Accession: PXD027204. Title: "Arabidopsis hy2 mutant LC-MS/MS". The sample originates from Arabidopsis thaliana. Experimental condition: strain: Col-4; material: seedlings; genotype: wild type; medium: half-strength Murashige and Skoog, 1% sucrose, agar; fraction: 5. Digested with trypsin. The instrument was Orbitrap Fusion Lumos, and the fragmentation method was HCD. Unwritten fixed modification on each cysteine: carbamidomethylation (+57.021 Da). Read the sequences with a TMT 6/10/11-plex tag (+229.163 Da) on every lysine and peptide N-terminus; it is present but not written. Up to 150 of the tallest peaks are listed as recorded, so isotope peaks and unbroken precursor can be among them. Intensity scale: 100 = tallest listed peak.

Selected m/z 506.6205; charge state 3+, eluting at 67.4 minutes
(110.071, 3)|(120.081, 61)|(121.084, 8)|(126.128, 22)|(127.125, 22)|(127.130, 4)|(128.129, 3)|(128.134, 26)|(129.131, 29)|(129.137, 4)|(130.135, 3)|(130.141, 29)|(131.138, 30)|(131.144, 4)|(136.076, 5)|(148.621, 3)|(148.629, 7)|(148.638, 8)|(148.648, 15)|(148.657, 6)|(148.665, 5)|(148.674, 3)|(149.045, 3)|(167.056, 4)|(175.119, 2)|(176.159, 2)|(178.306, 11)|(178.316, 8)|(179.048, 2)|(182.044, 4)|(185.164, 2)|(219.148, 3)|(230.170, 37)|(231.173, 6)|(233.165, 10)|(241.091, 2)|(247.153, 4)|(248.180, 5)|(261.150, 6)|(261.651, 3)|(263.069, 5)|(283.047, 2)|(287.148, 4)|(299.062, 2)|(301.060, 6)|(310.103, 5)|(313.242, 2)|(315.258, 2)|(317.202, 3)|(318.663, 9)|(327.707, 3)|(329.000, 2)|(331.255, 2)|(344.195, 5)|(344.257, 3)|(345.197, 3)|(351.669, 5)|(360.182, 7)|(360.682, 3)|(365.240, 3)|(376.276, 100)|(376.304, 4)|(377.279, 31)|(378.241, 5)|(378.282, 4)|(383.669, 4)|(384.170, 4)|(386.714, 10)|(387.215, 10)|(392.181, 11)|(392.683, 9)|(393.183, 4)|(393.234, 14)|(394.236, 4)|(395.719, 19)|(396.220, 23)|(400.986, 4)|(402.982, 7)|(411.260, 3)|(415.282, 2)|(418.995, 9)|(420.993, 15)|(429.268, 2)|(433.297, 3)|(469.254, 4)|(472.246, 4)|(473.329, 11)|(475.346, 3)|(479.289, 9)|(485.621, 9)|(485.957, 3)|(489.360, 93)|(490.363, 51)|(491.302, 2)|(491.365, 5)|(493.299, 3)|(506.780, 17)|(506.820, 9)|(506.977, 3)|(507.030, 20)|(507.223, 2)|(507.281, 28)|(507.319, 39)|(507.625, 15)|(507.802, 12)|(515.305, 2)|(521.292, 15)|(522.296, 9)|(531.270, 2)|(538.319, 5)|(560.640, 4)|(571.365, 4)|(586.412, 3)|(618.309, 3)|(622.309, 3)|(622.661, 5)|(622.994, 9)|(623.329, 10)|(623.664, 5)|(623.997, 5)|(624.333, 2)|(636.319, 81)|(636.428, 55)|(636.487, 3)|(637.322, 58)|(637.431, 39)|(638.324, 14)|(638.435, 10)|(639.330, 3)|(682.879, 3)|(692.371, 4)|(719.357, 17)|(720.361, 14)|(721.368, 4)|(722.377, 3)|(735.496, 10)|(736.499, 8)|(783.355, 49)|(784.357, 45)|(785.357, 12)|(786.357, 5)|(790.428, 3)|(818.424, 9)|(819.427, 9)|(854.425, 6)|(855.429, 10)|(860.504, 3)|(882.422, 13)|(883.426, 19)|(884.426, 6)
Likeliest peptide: YQDM[+15.9949]VFLK (confidence 0.99)
Modifications: oxidation on M4 | Chemical formula: C65[13C]8H114N12[15N]2O18S | Theoretical neutral mass: 1516.8365 Da | Share of listed intensity explained: 63% | Bond coverage: 7 of 7 | Order not fixed by the main ion series: none
Annotation: y1 (376.276), y2 (489.360), b3 (636.319), imm. F (120.081), b3 13C (637.322), y3 (636.428), y2 13C (490.363), b4 (783.355), b4 13C (784.357), y3 13C (637.431), whole tag (230.170), y1 13C (377.279), tag reporter (131.138), tag reporter (130.141), tag reporter (129.131), tag reporter (128.134), tag reporter (126.128), tag reporter (127.125), b4-CH4SO (719.357), b2 (521.292), b1 (393.234), b3 13C2 (638.324), b4-CH4SO 13C (720.361), b5 (882.422), b4 13C2 (785.357), y4 (735.496), y3 13C2 (638.435), b5-CH4SO (818.424), b2 13C (522.296), b5-CH4SO 13C (819.427), y4 13C (736.499), imm. F 13C (121.084), a5 (854.425), whole tag 13C (231.173), y2 13C2 (491.365), internal-DM[+15.9949] (263.069), imm. Y (136.076), b4 13C3 (786.357), b1 13C (394.236), tag reporter (129.137), tag reporter (131.144), y1 13C2 (378.282), b4-CH4SO 13C2 (721.368), tag reporter (127.130), tag reporter (130.135), b4-CH4SO 13C3 (722.377), b3 13C3 (639.330), tag reporter (128.129), a1 (365.240), a2 (493.299), b3-H2O (618.309)